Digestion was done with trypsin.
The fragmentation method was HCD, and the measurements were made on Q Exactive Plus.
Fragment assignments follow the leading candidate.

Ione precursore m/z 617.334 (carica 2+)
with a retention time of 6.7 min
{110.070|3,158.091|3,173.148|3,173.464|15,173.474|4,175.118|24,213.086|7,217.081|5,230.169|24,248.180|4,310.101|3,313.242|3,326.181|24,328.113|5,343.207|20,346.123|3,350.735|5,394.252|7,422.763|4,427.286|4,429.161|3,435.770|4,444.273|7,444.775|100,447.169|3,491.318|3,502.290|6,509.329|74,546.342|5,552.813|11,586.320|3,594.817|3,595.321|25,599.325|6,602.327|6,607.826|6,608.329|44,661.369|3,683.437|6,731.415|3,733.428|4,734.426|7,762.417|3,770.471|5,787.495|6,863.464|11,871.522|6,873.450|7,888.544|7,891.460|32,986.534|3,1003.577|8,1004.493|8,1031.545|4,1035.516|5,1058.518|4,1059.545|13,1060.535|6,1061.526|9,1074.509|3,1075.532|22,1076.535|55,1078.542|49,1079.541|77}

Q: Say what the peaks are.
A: 158.091 (y1-NH3), 175.118 (y1), 213.086 (b2-H2O), 217.081 (int. TD), 230.169 (whole tag), 326.181 (y3-NH3), 328.113 (b3-H2O), 343.207 (y3), 346.123 (b3), 350.735 (y4(2+)), 394.252 (y5(2+)), 429.161 (b4-H2O), 435.770 (y6-H2O(2+)), 444.775 (y6(2+)), 447.169 (b4), 502.290 (y7(2+)), 546.342 (int. TSK[TMT6plex]), 552.813 (y8(2+)), 608.329 (prec-H2O(2+)), 661.369 (int. DTSK[TMT6plex]), 683.437 (y4-NH3), 770.471 (y5-NH3), 787.495 (y5), 863.464 (a6), 871.522 (y6-NH3), 873.450 (b6-H2O), 888.544 (y6), 891.460 (b6), 1003.577 (y7), 1059.545 (b8)

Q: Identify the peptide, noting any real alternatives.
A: [Acetyl]-STDTSK[TMT6plex]PAR
Conf.: 0.99